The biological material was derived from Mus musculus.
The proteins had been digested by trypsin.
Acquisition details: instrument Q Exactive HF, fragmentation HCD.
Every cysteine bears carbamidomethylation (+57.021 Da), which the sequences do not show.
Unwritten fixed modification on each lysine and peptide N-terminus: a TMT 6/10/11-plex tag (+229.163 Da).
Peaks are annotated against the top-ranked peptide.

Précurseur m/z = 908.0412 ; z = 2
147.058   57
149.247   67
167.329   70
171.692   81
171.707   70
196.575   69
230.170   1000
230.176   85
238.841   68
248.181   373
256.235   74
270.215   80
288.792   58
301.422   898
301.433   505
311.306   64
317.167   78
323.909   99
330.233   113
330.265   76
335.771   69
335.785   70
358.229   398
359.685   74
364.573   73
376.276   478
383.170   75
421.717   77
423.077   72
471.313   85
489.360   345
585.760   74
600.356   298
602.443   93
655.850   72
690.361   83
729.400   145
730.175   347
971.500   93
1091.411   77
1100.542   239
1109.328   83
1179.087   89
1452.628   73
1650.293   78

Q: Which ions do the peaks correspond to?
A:
y1	376.28
y2	489.36
y3	602.44
b1	358.23
b2	471.31
b3	600.36
b4	729.40
b6	971.50
b7	1100.54
a1	330.23
tag ion	230.17

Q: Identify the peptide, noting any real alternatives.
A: QLEEQNELIIK, secure

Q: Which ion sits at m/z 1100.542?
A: You are looking at b7 at m/z 1100.542, which corresponds to the first 7 residues (QLEEQNE), charge 1+.